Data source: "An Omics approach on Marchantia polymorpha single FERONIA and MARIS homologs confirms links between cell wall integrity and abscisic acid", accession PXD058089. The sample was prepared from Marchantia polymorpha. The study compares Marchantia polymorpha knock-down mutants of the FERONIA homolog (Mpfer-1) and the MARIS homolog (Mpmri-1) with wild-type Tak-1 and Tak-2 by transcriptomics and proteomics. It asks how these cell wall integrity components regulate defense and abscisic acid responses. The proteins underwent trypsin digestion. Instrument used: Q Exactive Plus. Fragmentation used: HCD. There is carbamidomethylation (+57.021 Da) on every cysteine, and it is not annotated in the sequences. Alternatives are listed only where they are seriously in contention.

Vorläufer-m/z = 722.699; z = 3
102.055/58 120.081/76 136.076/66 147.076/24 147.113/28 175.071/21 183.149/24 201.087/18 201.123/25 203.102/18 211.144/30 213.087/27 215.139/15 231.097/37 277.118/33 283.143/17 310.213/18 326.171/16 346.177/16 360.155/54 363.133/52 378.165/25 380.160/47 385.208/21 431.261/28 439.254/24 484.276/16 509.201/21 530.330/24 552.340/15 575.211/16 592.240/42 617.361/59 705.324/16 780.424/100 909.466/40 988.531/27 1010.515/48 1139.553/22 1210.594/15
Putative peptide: SSPLVELTEAETEYSVNAVK (confident)
Modifications: none; Chemical formula: C94H152N22O36; Monoisotopic mass: 2165.0740 Da; Bond coverage: 12 of 19; Protein match: Coatomer subunit gamma (AXG93_2839s1150, A0A176VDS9); Taxon: Marchantia polymorpha; Residues the ladder does not order: P3-L4, E6-E9, N17-V19
Peak identities: y7+ 780.424; immonium Y 136.076; y6+ 617.361; immonium E 102.055; y9+ 1010.515; y8+ 909.466; TE internal 231.097; PL internal 211.144; y1+ 147.113; y4+ 431.261; TE-H2O internal 213.087; PL-CO internal 183.149; PLVE internal 439.254; y5+ 530.330; a2+ 147.076; y10+ 1139.553; b2+ 175.071; b4+ 385.208; TE-CO internal 203.102; EA internal 201.087; PLV internal 310.213; b5+ 484.276; LT internal 215.139; PLVEL internal 552.340; y11+ 1210.594